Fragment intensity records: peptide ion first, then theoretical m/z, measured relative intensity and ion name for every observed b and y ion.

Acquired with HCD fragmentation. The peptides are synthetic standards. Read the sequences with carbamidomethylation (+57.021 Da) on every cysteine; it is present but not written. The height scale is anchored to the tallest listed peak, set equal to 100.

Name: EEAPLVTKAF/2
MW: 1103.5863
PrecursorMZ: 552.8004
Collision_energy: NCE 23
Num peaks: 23
166.086 14 y1
237.123 8 y2
259.092 22 b2
330.130 22 b3
339.713 1 y6²⁺
365.218 10 y3
388.239 100 y7²⁺
423.758 28 y8²⁺
427.182 1 b4
434.742 1 b8²⁺
466.266 48 y4
470.261 4 b9²⁺
488.279 1 y9²⁺
540.266 2 b5
565.334 27 y5
639.335 5 b6
678.419 8 y6
740.383 2 b7
775.471 58 y7
846.508 17 y8
868.477 1 b8
939.515 4 b9
975.551 1 y9

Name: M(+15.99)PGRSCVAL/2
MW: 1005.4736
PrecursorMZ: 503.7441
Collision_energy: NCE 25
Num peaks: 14
132.102 17 y1
203.139 30 y2
245.095 5 b2
302.207 2 y3
353.144 21 b6²⁺
402.678 59 b7²⁺
430.226 5 y8²⁺
438.197 100 b8²⁺
458.218 2 b4
705.281 14 b6
762.393 10 y7
804.349 40 b7
859.445 11 y8
875.386 24 b8

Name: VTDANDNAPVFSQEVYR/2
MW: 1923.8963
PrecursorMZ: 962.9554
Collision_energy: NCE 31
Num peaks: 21
175.119 8 y1
201.123 5 b2
316.150 11 b3
338.182 9 y2
387.187 5 b4
437.251 8 y3
501.230 4 b5
562.790 2 y9²⁺
566.293 5 y4
616.257 1 b6
694.352 6 y5
730.300 4 b7
781.384 19 y6
801.337 6 b8
928.452 28 y7
1027.521 4 y8
1124.573 100 y9
1195.611 23 y10
1309.654 15 y11
1424.680 8 y12
1538.723 4 y13

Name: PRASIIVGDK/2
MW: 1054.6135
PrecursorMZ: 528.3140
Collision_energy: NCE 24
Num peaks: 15
147.113 100 y1
254.161 19 b2
262.140 29 y2
319.161 84 y3
319.703 6 b6²⁺
418.230 44 y4
455.261 12 b9²⁺
479.788 6 y9²⁺
525.314 23 b5
531.314 16 y5
638.398 79 b6
737.467 95 b7
794.488 40 b8
802.467 21 y8
909.515 97 b9

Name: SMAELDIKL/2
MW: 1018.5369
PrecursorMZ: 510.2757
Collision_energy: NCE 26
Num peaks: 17
132.102 15 y1
219.080 39 b2
260.197 18 y2
290.117 12 b3
373.281 10 y3
401.239 1 y7²⁺
419.159 5 b4
444.728 2 b8²⁺
466.760 5 y8²⁺
488.308 9 y4
532.244 2 b5
601.392 15 y5
647.271 8 b6
730.435 19 y6
760.355 4 b7
801.472 100 y7
932.512 2 y8

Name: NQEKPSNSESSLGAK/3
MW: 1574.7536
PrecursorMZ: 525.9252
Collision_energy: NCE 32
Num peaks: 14
147.113 13 y1
243.109 21 b2
275.171 26 y3
281.663 8 y6²⁺
388.255 14 y4
389.701 8 y8²⁺
475.287 19 y5
538.765 43 y11²⁺
562.320 100 y6
602.812 23 y12²⁺
667.333 18 y13²⁺
691.362 23 y7
778.394 27 y8
1076.522 45 y11

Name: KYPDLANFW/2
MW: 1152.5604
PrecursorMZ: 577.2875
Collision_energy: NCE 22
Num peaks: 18
205.097 76 y1
292.166 20 b2
344.687 2 b6²⁺
352.166 39 y2
389.218 2 b3
401.708 9 b7²⁺
466.208 6 y3
475.243 17 b8²⁺
504.245 5 b4
537.246 6 y4
617.329 16 b5
650.330 2 y5
688.366 19 b6
765.357 1 y6
802.409 58 b7
862.409 21 y7
949.478 100 b8
1025.473 1 y8

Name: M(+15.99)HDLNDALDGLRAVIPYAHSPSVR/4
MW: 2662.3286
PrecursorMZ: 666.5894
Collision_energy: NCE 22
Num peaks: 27
175.119 10 y1
285.102 63 b2
341.685 66 y6²⁺
377.204 27 y7²⁺
400.129 19 b3
458.272 55 y4
507.262 30 y9²⁺
513.213 9 b4
541.642 100 y15³⁺
545.304 58 y5
579.985 6 y16³⁺
583.298 9 b16³⁺
641.358 36 y18³⁺
661.332 45 b18³⁺
679.701 11 y19³⁺
682.363 40 y6
707.018 57 b19³⁺
717.715 32 y20³⁺
736.029 59 b20³⁺
753.400 13 y7
755.410 25 y21³⁺
769.375 11 b14²⁺
793.752 91 y22³⁺
825.917 45 b15²⁺
830.413 13 b23³⁺
991.494 16 b18²⁺
1041.431 18 b9

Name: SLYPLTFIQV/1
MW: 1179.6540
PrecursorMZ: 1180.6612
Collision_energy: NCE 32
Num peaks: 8
201.123 100 b2
246.145 80 y2
359.229 43 y3
364.187 37 b3
461.239 27 b4
574.324 27 b5
675.371 27 b6
817.482 47 y7

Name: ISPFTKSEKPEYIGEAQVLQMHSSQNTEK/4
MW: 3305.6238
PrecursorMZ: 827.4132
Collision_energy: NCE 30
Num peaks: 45
147.113 25 y1
201.123 54 b2
246.127 8 y4²⁺
276.155 13 y2
377.203 12 y3
445.245 5 b4
465.717 32 y8²⁺
491.246 13 y4
531.238 13 y9²⁺
569.626 5 b15³⁺
593.305 10 b16³⁺
596.284 5 y16³⁺
619.305 7 y5
651.809 27 y11²⁺
674.387 4 b6
701.343 13 y12²⁺
704.361 9 b12²⁺
706.337 22 y6
763.699 23 y20³⁺
765.372 15 y13²⁺
793.369 64 y7
800.891 30 y14²⁺
806.397 10 y21³⁺
853.935 34 b15²⁺
865.412 17 y15²⁺
878.422 13 y23³⁺
889.454 16 b16²⁺
890.462 13 b8
893.923 100 y16²⁺
921.120 14 y24³⁺
930.428 61 y8
950.465 33 y17²⁺
953.483 13 b17²⁺
954.803 19 y25³⁺
1003.017 11 b18²⁺
1003.826 8 y26³⁺
1018.557 11 b9
1031.997 21 y18²⁺
1036.177 28 y27³⁺
1061.468 32 y9
1096.518 6 y19²⁺
1145.044 21 y20²⁺
1189.527 24 y10
1302.611 21 y11
1401.679 8 y12

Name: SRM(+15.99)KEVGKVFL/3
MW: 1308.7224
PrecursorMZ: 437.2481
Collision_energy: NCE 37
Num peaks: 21
132.102 100 y1
196.092 3 b3²⁺
244.140 68 b2
260.139 12 b4²⁺
279.170 74 y2
324.660 45 b5²⁺
374.195 13 b6²⁺
391.176 35 b3
396.237 12 y7²⁺
402.705 5 b7²⁺
466.753 75 b8²⁺
506.334 7 y4
516.287 30 b9²⁺
519.271 48 b4
563.355 41 y5
589.821 5 b10²⁺
648.313 38 b5
662.424 10 y6
747.382 15 b6
804.403 17 b7
932.498 4 b8

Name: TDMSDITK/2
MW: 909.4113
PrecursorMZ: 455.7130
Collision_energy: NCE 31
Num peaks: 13
147.113 17 y1
217.082 59 b2
248.160 55 y2
347.676 1 y6²⁺
348.122 2 b3
361.245 22 y3
435.154 4 b4
476.271 16 y4
550.181 2 b5
563.304 66 y5
663.265 4 b6
694.344 100 y6
809.371 53 y7

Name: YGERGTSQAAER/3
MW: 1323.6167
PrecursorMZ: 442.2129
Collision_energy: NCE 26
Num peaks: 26
175.119 7 y1
188.103 2 y3²⁺
221.092 5 b2
223.622 4 y4²⁺
287.651 3 y5²⁺
304.162 8 y2
331.167 2 y6²⁺
332.656 2 b6²⁺
350.135 1 b3
375.199 38 y3
440.201 9 b8²⁺
446.236 67 y4
475.720 4 b9²⁺
488.252 3 y9²⁺
506.236 1 b4
511.239 1 b10²⁺
552.773 18 y10²⁺
563.257 2 b5
574.294 13 y5
581.284 100 y11²⁺
661.326 4 y6
664.305 10 b6
751.337 10 b7
819.396 1 y8
879.396 6 b8
950.433 1 b9

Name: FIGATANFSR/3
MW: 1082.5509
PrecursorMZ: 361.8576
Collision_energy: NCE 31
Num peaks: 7
175.119 100 y1
261.160 8 b2
262.151 37 y2
318.181 8 b3
409.219 31 y3
523.262 27 y4
594.299 5 y5